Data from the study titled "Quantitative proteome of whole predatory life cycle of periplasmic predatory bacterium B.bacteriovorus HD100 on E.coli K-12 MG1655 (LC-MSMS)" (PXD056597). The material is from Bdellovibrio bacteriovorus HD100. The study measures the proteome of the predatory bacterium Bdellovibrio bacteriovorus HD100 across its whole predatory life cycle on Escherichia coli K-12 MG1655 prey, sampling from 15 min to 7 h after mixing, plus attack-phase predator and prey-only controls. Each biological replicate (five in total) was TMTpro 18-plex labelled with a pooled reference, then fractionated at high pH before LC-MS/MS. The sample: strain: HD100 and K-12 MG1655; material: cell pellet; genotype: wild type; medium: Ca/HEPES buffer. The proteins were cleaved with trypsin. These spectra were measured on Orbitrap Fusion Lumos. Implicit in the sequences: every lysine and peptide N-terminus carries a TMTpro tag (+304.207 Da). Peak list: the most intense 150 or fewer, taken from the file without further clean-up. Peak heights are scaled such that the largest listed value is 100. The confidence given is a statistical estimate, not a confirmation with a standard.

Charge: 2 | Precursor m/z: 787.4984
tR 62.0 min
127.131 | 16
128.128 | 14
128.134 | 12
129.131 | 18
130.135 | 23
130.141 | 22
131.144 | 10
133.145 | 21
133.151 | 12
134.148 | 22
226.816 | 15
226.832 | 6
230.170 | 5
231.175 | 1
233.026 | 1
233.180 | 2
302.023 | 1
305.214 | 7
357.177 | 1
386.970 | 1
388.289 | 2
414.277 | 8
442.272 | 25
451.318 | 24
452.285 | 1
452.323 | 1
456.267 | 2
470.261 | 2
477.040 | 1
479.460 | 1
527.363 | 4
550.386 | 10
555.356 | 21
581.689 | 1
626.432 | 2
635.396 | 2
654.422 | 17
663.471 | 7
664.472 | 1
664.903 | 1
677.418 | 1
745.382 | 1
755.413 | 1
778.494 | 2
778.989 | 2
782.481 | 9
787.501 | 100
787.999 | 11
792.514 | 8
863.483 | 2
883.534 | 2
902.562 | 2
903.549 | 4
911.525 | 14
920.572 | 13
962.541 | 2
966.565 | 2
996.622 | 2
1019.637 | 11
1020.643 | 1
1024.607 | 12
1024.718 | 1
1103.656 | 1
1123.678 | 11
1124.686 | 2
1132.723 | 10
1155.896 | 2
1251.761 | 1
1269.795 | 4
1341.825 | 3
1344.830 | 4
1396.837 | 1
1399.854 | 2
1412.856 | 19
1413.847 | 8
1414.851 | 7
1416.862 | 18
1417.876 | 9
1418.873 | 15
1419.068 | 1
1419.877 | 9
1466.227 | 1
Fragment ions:
451.32: y1 +K
550.39: y2 +V
663.47: y3 +L
792.51: y4 +E
920.57: y5 +Q
1019.64: y6 +V
1132.72: y7 +L
442.27: b1 +H
555.36: b2 +L
654.42: b3 +V
782.48: b4 +Q
911.53: b5 +E
456.27: b5(2+)
1024.61: b6 +L
1123.68: b7 +V
902.56: y5-18
903.55: y5-17
414.28: a1
527.36: a2
626.43: a3
883.53: a5
778.49: precursor-18(2+)
778.99: precursor-17(2+)
787.50: precursor(2+)
357.18: internal VQE
470.26: internal LVQE
305.21: whole tag
127.13: tag reporter
128.13: tag reporter
128.13: tag reporter
129.13: tag reporter
130.14: tag reporter
130.14: tag reporter
131.14: tag reporter
133.15: tag reporter
133.15: tag reporter
134.15: tag reporter
452.32: y1 iso1
664.47: y3 iso1
788.00: precursor(2+) iso1
1020.64: y6 iso1
1124.69: b7 iso1
Candidates, best first:
#1 HLVQELVK 0.99
PTMs: only the fixed ones; Elemental formula: C60[13C]14H126N14[15N]4O18; Monoisotopic mass: 1572.9849 Da; Error: -1.7 ppm; Intensity explained: 76%; Bonds covered: 7 of 7; Protein: Biosynthetic arginine decarboxylase (speA, Q6MQU4); Precursor neutral mass: 1572.982 Da